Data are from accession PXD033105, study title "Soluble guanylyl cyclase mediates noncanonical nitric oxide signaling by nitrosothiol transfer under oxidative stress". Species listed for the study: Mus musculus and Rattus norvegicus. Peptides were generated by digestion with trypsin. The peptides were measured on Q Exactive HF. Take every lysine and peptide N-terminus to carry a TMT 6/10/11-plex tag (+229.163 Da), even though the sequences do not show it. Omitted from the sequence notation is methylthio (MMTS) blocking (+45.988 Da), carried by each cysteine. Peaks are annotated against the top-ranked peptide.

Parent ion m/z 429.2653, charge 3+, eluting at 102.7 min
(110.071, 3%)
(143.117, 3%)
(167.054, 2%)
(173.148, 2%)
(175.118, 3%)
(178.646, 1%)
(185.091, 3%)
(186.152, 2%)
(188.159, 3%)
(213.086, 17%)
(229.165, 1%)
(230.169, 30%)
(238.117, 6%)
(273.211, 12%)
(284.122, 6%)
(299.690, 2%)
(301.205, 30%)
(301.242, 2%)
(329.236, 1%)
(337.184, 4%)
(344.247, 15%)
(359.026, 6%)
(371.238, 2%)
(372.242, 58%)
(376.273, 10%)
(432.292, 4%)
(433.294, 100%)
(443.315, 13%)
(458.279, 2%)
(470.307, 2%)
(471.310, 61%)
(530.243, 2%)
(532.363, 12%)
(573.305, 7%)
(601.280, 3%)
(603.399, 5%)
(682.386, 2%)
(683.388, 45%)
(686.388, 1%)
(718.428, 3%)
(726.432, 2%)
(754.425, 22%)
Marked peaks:
* 185.091 = int. PD-CO
* 213.086 = int. PD
* 230.169 = intact tag
* 273.211 = a1
* 284.122 = int. PDA
* 301.205 = b1
* 344.247 = a2
* 372.242 = b2
* 376.273 = y1
* 433.294 = y2
* 443.315 = a3
* 471.310 = b3
* 532.363 = y3
* 603.399 = y4
* 683.388 = b5
* 718.428 = y5
* 726.432 = a6
* 754.425 = b6
Match: AAVPDAVGK
P(correct): 0.99
Lower-ranked matches: -
Theoretical neutral mass: 1284.7807 Da
Precursor error: -5.2 ppm
Bonds covered: 8 of 8
Measured neutral mass: 1284.774 Da
Order not fixed by the main ion series: none